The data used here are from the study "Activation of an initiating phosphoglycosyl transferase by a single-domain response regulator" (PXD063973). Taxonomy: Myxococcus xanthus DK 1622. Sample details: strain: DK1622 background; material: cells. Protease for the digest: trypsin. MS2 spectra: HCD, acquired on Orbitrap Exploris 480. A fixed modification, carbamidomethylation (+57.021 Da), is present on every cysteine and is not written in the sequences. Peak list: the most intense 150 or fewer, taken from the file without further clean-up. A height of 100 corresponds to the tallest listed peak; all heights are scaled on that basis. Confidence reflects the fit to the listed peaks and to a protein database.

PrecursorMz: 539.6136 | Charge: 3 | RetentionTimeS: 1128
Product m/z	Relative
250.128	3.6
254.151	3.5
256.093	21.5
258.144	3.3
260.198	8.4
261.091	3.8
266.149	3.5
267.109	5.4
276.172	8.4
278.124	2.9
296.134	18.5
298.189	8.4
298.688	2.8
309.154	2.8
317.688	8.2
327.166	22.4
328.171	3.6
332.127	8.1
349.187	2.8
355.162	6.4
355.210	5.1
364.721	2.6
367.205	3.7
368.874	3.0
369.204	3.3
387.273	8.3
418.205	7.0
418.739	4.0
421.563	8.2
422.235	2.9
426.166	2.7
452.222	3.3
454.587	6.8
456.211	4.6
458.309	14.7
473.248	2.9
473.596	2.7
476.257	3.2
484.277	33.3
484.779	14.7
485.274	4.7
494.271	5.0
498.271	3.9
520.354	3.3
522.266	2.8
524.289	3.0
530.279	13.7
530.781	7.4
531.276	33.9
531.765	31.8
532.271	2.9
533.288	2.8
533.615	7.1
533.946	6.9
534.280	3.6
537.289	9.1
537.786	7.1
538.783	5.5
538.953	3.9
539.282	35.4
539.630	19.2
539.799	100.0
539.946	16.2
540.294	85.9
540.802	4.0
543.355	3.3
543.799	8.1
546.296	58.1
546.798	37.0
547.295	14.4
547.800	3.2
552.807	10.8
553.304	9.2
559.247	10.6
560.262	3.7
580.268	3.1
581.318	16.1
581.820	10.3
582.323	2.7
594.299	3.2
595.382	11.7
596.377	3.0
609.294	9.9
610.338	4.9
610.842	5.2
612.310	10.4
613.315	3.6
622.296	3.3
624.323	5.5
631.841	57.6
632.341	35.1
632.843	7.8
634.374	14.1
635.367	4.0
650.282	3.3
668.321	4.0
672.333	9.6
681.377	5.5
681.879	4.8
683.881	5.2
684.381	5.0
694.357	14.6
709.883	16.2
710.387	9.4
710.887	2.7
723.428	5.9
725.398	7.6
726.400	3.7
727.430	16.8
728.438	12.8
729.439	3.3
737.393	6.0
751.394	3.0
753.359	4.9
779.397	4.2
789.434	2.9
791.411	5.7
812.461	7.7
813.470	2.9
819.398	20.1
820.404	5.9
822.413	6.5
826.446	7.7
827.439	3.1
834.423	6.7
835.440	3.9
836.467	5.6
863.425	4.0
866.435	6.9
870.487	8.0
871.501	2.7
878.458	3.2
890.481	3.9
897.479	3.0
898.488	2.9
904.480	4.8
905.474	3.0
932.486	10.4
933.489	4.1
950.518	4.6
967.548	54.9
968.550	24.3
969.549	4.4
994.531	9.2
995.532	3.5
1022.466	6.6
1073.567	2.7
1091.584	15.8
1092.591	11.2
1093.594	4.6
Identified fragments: 387.273 y3+, 458.309 y4+, 298.189 y5++, 723.428 y6+, 870.487 y7+, 967.548 y8+, 484.277 y8++, 552.807 y9++, 581.318 y10++, 631.841 y11++, 681.377 y12++, 454.587 y12+++, 709.883 y13++, 473.596 y13+++, 256.093 b3+, 355.162 b4+, 456.211 b5+, 650.282 b7+, 1022.466 b10+, 580.268 b11++, 672.333 b13++, 950.518 y8-NH3+, 327.166 a4+, 622.296 a7+, 533.615 precursor-H2O+++, 258.144 GVT internal, 278.124 TGH-H2O internal, 296.134 TGH internal, 298.688 y5++ isotope, 328.171 a4+ isotope, 484.779 y8++ isotope, 533.946 precursor-H2O+++ isotope, 534.280 precursor-H2O+++ 2nd isotope, 553.304 y9++ isotope, 581.820 y10++ isotope, 582.323 y10++ 2nd isotope, 632.341 y11++ isotope, 632.843 y11++ 2nd isotope, 681.879 y12++ isotope, 710.387 y13++ isotope, 710.887 y13++ 2nd isotope, 968.550 y8+ isotope, 969.549 y8+ 2nd isotope
Proposed peptide: TN[-17.0265]GVTGHPFQHALVR
Confidence: 75%
Alternatives: -